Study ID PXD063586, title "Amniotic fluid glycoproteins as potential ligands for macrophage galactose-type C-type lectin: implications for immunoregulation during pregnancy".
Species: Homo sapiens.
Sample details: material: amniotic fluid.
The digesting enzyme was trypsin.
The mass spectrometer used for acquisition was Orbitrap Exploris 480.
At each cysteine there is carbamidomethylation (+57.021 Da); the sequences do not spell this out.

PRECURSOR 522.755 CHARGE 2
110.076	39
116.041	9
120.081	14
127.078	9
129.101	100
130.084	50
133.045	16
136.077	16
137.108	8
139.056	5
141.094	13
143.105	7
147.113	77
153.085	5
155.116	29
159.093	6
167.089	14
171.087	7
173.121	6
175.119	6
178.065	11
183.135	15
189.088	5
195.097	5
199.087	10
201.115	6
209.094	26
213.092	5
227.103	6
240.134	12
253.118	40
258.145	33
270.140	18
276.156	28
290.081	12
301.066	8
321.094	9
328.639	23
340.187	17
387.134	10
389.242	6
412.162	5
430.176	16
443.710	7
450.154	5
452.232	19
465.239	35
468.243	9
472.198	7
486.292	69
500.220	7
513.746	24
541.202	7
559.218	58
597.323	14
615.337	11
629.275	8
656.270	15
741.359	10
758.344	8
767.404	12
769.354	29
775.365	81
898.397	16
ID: [+26.0157]-DKCEPLEK
Estimated confidence: highly likely
PTMs: an acetaldehyde adduct on the N-terminus
Share of listed intensity explained: 67%
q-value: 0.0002
Neutral mass: 1043.495 Da
Matched peaks: y1 147.11, y2 276.16, y3 389.24, y4 486.29, y5 615.34, y6 775.37, y7++ 452.23, b3 430.18, b4 559.22, b5 656.27, b5++ 328.64, b6 769.35, b7 898.40, y1-H2O 129.10, y1-NH3 130.08, y2-H2O 258.15, y5-H2O 597.32, y6-NH3 758.34, b2-NH3 253.12, b3-H2O 412.16, a6 741.36, p-H2O++ 513.75, internal EP-H2O 209.09, internal EP 227.10, internal CE 290.08, internal EPL 340.19, internal CEP 387.13, internal CEPL 500.22